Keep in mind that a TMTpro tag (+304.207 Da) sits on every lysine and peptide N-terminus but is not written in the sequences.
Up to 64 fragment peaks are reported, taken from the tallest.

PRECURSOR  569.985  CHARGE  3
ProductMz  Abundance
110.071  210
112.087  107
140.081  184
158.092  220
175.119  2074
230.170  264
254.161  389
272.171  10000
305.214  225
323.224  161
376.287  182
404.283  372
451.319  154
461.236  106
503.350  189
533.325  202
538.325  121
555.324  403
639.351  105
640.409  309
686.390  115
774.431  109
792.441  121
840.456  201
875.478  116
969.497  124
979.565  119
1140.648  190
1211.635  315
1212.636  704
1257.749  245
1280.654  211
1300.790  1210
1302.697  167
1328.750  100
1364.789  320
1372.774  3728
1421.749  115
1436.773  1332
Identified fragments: {"112.087": "Imm-R-NH3", "158.092": "y1-NH3", "175.119": "y1", "254.161": "y2-H2O", "272.171": "y2", "305.214": "cleaved tag", "376.287": "a1", "404.283": "b1", "533.325": "b2", "639.351": "y5-NH3", "774.431": "b5-H2O", "792.441": "b5", "875.478": "b6-CH4SO", "1257.749": "b9-CH4SO", "1372.774": "b10-CH4SO", "1436.773": "b10"}
Interpretation: VEGTTM[Oxidation]LIRDPR
Chance of being right: 0.90
PTMs: oxidation on M6; Molecular formula: C66[13C]7H127N19[15N]2O23S; Intensity explained: 77%; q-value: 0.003; Measured neutral mass: 1706.933 Da; Stretches of unproven order: G3-T5, M6-D10

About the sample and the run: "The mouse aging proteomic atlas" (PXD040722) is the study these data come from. Organism of origin: Mus musculus. Sample details: strain: C57BL/6J; genotype: wild type; mixed in run: ages 6, 15, 24 and 30 months. Peptides were produced with trypsin as the protease. The measurements were made on Orbitrap Fusion Lumos.